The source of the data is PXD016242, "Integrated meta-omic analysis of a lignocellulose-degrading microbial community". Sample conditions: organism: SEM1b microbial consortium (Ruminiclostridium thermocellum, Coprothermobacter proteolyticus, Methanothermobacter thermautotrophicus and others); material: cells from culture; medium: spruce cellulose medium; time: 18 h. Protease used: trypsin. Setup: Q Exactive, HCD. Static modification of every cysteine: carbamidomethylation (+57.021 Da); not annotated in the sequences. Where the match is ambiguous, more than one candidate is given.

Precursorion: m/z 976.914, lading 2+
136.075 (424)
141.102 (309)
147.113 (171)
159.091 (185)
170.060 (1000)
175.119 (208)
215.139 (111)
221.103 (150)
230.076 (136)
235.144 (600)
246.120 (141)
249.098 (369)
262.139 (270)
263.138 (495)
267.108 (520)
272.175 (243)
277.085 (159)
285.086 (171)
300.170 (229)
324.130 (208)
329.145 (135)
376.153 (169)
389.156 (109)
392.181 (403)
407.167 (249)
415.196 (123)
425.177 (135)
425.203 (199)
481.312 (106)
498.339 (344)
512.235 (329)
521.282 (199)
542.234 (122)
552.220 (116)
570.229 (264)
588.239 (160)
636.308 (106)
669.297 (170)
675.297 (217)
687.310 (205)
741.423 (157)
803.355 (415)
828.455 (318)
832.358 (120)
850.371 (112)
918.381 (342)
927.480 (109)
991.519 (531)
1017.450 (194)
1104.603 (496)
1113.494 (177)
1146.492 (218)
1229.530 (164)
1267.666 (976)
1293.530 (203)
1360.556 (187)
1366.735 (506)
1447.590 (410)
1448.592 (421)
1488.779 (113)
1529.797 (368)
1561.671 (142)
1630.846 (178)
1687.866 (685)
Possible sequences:
1. YVEISSCSNFEDFQAR as its M+1 isotope (prob. 0.40)
2. another sequence or form (prob. 0.60)
Measured neutral mass: 1951.813 Da (M+1 peak)
Peak identities: a2 235.14, b2 263.14, imm. Y 136.08, y12 13C 1448.59, y12 1447.59, b3 392.18, y1 175.12, y4 521.28, y11 1360.56, y9 1113.49, y5 636.31